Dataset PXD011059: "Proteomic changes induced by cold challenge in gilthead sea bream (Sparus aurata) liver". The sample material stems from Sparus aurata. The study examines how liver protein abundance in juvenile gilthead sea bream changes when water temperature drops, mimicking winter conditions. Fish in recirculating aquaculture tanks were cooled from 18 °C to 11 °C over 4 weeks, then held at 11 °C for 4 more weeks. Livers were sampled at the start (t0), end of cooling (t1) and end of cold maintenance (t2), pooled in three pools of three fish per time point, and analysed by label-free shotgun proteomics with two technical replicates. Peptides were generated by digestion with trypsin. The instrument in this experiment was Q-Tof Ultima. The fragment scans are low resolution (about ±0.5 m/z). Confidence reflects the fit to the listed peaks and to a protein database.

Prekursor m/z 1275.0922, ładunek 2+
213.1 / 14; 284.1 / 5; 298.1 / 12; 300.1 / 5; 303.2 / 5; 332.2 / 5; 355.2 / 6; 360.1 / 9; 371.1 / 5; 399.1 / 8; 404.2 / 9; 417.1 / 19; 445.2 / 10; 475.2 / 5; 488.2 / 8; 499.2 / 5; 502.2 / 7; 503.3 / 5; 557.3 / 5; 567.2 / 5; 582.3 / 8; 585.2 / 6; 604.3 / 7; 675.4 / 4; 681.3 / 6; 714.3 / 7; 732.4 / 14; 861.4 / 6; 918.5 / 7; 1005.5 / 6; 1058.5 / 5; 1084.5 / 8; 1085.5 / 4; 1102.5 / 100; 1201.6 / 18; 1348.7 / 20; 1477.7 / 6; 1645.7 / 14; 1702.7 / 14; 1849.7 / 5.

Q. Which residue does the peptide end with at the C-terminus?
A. R, arginine.

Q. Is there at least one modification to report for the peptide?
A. No modifications to list.

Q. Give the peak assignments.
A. 1102.5 [y11], 1348.7 [y13], 417.1 [b3], 1201.6 [y12], 1702.7 [y17], 732.4 [y8], 1645.7 [y16], 213.1 [b2-H2O], 404.2 [y4], 488.2 [b4], 399.1 [b3-H2O], 1084.5 [y11-H2O], 714.3 [y8-H2O], 604.3 [y6], 918.5 [y9], 1477.7 [y14], 1005.5 [y10], 585.2 [b5], 557.3 [a5], 503.3 [y5], 303.2 [y3], 567.2 [b5-H2O], 675.4 [y7]

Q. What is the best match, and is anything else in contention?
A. DDWAPDFGPAEFVPSWGATVTGAR
Probability: 99%